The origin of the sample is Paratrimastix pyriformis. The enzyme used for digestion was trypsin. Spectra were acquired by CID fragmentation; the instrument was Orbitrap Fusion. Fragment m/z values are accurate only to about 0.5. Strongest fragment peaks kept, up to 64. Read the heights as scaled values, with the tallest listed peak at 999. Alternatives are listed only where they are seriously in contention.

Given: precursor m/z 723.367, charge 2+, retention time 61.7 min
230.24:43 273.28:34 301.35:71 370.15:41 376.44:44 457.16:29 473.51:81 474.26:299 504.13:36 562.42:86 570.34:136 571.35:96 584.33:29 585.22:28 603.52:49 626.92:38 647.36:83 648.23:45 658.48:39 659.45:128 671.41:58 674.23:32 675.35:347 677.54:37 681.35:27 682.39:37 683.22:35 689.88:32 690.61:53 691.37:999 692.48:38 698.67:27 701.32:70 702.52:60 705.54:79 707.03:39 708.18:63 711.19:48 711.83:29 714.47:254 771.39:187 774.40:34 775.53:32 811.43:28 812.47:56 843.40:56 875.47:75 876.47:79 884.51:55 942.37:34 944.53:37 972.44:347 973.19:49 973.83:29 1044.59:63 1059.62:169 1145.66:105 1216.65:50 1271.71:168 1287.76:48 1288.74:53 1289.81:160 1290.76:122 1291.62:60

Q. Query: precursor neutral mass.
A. Computed: 1444.719 Da. Method: (m/z − 1.00728) × 2.

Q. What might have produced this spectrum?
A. (tmt)-ATC(cam)LPAESPDR (prob. 99%)

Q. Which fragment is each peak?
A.
| m/z | ion |
|---|---|
| 474.26 | y4 |
| 603.52 | y5 |
| 771.39 | y7 |
| 884.51 | y8 |
| 1044.59 | y9 |
| 1145.66 | y10 |
| 301.35 | b1 |
| 562.42 | b3 |
| 675.35 | b4 |
| 843.40 | b6 |
| 972.44 | b7 |
| 1059.62 | b8 |
| 1271.71 | b10 |
| 647.36 | a4 |
| 714.47 | precursor-H2O^2+ |

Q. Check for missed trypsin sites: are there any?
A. Missed cleavages: none.

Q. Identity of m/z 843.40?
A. The peak at m/z 843.40 is b6: the first 6 residues (ATCLPA), charge 1+.